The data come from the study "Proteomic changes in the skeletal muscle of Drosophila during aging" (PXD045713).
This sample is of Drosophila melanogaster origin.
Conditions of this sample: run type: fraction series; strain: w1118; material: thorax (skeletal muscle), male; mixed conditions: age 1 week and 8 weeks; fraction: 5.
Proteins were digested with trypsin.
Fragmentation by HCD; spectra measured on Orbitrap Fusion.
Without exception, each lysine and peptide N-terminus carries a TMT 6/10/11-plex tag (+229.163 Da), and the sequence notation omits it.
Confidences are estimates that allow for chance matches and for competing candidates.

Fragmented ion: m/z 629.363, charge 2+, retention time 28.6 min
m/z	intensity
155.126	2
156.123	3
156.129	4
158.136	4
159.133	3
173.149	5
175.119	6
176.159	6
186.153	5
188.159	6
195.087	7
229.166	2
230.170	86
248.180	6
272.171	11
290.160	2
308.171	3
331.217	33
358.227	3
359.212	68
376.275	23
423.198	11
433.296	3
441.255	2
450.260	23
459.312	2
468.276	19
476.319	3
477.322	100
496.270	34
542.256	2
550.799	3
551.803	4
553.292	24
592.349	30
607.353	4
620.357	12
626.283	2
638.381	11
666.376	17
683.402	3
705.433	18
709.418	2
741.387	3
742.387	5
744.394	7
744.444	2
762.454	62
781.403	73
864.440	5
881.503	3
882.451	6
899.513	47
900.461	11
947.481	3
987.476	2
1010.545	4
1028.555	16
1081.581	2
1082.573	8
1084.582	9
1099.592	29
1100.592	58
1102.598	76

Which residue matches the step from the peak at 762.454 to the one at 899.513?
Measured gap 137.059 versus residue mass 137.059: a match to histidine (H).

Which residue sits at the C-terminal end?
That is lysine (K).

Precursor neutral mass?
Subtract 1.00728 from the m/z and multiply the result by 2: 1256.711 Da.

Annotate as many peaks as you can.
376.28 y1 +K
477.32 y2 +T
592.35 y3 +D
705.43 y4 +L
762.45 y5 +G
899.51 y6 +H
450.26 y6++
359.21 b1 +E
496.27 b2 +H
553.29 b3 +G
666.38 b4 +L
781.40 b5 +D
882.45 b6 +T
459.31 y2-H2O
744.44 y5-H2O
881.50 y6-H2O
441.26 y6-H2O++
864.44 b6-H2O
331.22 a1
468.28 a2
638.38 a4
620.36 parent-H2O++
195.09 internal-HG
308.17 internal-HGL
423.20 internal-HGLD
230.17 intact tag

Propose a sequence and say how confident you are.
EHGLDTK - 0.99

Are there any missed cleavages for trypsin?
Missed sites: 0.